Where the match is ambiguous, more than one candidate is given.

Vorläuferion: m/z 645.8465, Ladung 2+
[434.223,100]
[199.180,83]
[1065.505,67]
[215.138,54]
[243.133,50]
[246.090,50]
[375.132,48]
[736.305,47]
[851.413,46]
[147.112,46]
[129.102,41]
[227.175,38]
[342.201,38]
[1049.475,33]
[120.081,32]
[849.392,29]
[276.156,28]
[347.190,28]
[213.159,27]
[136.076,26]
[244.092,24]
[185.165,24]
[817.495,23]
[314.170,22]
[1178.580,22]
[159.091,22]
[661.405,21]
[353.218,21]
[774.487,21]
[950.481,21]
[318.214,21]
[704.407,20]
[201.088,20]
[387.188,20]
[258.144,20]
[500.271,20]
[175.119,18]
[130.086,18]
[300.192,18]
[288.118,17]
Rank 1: MNEVISLWK[+43.0058]K
Confidence: probable, 90%
PTMs: carbamylation on K9; Theoretical neutral mass: 1289.6802 Da; Precursor error: -1.4 ppm; Cleavages seen: 6 of 9; Source protein: Spectrin alpha chain, non-erythrocytic 1 (SPTAN1, Q13813); Stretches of unproven order: M1-N2, S6-W8
Fragment annotation: 246.09: b2, 375.13: b3, 147.11: y1, 129.10: y1-H2O, 817.50: y6, 159.09: imm. W, 318.21: y2, 704.41: y5, 130.09: y1-NH3

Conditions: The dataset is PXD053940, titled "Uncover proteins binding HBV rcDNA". Species of origin: Homo sapiens. The peptides result from digestion with trypsin. Instrument: Orbitrap Exploris 480; fragmentation: HCD.